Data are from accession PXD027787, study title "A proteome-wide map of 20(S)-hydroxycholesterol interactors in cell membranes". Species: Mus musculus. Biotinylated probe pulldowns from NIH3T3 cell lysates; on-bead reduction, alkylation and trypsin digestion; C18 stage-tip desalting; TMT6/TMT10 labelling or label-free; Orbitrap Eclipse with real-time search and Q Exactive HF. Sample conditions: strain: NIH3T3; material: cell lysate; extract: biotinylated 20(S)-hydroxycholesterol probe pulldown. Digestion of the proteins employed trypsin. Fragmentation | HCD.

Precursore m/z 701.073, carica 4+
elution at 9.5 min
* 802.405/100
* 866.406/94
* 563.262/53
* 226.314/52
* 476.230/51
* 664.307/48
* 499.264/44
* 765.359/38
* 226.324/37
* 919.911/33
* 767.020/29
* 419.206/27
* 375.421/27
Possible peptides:
  TVTHGSELAGHSSANQDSGVTTTSGPM[Oxidation]R 0.60
Measured neutral mass: 2800.263 Da
Annotation: 419.206 y3, 476.230 y4, 563.262 y5, 664.307 y6, 765.359 y7, 866.406 y8, 499.264 y5-CH4SO, 802.405 y8-CH4SO